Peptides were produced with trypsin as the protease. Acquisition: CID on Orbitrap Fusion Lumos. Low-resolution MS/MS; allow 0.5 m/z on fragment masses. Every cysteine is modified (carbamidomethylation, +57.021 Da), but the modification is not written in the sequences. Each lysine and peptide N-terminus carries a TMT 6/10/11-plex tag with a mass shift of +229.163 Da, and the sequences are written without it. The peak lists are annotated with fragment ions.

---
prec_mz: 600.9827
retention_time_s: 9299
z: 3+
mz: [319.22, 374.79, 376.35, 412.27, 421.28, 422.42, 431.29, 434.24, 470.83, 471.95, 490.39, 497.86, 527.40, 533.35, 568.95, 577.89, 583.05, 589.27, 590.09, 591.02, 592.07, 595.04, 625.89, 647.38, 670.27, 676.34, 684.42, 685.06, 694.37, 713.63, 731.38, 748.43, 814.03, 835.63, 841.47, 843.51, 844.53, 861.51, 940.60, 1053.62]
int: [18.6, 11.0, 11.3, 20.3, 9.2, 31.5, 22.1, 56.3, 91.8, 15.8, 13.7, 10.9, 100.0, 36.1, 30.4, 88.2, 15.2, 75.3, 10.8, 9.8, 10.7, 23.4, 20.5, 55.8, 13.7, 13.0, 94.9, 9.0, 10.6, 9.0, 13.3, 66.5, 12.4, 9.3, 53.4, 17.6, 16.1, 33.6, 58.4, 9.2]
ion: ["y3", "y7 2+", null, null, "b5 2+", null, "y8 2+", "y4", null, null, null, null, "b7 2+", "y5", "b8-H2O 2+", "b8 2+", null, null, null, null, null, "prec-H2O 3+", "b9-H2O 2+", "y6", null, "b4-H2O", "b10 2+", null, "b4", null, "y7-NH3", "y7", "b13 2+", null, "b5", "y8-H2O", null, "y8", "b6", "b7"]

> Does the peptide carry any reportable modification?
No, none to report.

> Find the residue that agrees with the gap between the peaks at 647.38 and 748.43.
gap=101.05; residue=threonine (T); residue mass=101.05

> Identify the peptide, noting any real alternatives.
1) ETFSFVLTNVDGSR, probability 99%

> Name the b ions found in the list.
b4, b5, b6, b7, b8, b10 and b13.